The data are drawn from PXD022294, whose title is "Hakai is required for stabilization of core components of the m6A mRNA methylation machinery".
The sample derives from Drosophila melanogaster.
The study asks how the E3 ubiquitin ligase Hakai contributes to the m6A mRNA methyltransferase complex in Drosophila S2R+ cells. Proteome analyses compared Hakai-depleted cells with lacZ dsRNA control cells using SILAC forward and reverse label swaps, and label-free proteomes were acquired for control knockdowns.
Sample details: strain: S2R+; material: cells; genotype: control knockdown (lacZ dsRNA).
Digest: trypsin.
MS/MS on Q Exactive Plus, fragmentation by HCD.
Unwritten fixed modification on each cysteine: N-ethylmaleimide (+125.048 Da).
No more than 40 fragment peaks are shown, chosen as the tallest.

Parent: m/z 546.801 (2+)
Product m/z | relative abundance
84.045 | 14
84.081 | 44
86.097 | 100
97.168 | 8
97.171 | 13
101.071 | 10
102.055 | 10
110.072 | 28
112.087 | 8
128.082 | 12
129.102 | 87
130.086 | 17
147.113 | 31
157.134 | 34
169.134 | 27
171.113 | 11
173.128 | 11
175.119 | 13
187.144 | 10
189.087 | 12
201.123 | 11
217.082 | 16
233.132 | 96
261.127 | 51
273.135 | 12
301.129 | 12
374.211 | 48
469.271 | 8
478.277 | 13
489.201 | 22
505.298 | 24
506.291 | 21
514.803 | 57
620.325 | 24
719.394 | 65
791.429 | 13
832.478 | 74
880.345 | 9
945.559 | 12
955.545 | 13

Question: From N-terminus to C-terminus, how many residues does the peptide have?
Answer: It has 9 residues.

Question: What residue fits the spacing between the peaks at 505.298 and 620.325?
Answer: The gap is 115.027, which matches aspartate (D), residue mass 115.027.

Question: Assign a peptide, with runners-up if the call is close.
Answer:
  M[+15.9949]LLVDTKEK (0.99)

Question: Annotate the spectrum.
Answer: [(84.045, "Imm-E-H2O"), (84.081, "Imm-K-NH3"), (86.097, "Imm-L/I"), (102.055, "Imm-E"), (129.102, "y1-H2O"), (130.086, "y1-NH3"), (147.113, "y1"), (189.087, "internal DT-CO"), (217.082, "internal DT"), (233.132, "a2"), (261.127, "b2"), (374.211, "b3"), (505.298, "y4"), (514.803, "precursor-CH4SO²⁺"), (620.325, "y5"), (719.394, "y6"), (832.478, "y7"), (945.559, "y8")]

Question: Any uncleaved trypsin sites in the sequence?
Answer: 1 skipped, after K7.